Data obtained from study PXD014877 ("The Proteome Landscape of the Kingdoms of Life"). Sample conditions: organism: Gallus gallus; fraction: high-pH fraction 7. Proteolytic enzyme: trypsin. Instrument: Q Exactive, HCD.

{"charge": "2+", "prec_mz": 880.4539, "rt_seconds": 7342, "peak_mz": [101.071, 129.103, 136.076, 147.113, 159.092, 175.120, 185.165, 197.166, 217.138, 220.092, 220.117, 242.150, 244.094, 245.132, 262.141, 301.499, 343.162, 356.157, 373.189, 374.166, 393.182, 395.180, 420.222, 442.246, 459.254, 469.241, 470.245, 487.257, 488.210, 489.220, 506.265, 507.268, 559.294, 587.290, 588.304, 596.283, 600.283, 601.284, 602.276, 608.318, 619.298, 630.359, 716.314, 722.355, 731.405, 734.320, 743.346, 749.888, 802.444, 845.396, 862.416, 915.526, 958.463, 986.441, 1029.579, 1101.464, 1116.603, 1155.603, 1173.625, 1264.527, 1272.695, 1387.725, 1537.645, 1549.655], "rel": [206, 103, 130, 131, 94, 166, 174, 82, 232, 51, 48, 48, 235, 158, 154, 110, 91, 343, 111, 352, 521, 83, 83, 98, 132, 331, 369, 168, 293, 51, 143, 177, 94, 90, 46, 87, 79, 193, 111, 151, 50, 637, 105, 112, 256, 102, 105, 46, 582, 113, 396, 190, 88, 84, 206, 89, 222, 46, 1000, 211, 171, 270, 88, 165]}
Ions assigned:
y_12 1173.625
y_6 630.359
y_8 802.444
y_14 1387.725
y_7 731.405
internal QD 244.094
a_2 217.138
y_11 1116.603
y_10 1029.579
immonium Q 101.071
y_9 915.526
y_13 1272.695
y_1 175.120
b_2 245.132
b_8 845.396
b_3 373.189
a_5 559.294
internal QDV 343.162
b_5 587.290
b_9 958.463
y_4 420.222
internal LQ 242.150
y_12-H2O 1155.603
y_15-NH3^2 749.888
Best candidate: MLQDVGSNIATPLSSAR - 99%
Formula: C73H126N22O26S
Calculated monoisotopic mass: 1758.8934 Da
Error: -0.1 ppm
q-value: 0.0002
Protein's organism: Gallus gallus
Measured neutral mass: 1758.893 Da
Order not fixed by the main ion series: M1-L2, P12-L13, S14-A16